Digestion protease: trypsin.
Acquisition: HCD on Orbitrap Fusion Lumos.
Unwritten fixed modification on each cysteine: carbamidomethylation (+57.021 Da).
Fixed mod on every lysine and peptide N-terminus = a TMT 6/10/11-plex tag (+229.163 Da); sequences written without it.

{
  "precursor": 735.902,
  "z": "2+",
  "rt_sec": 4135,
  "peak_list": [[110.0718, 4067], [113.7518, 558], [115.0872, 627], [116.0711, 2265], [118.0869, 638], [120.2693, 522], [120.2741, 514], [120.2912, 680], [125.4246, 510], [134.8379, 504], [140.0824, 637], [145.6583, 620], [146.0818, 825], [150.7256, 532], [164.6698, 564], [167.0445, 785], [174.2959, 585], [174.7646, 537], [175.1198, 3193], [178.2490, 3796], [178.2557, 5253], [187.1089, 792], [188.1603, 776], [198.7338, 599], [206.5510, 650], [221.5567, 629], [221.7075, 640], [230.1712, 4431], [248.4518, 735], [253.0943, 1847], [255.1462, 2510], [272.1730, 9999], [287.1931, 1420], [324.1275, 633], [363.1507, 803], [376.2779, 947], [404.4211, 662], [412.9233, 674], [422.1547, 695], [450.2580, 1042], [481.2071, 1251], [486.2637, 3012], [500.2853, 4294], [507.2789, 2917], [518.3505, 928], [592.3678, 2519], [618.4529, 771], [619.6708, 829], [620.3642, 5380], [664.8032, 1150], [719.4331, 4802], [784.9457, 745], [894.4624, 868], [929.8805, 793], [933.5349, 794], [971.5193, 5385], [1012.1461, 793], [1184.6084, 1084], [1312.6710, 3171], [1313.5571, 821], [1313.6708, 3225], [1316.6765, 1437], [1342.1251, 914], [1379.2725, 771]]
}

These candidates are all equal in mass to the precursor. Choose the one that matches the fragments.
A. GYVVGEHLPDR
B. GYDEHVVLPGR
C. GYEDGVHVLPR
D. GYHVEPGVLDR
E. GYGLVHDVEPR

The answer is GYGLVHDVEPR, option E. Count the b and y ions that match: 7 for A, 4 for B, 5 for C, 4 for D and 11 for E.

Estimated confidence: 0.99
Interpreted peaks:
175.1198: y1
272.1730: y2
500.2853: y4
1184.6084: y10
287.1931: b1
450.2580: b2
507.2789: b3
620.3642: b4
719.4331: b5
971.5193: b7
486.2637: b7^2
255.1462: y2-NH3
592.3678: a4
253.0943: int. HD
481.2071: int. HDVE
110.0718: imm(H)
230.1712: intact tag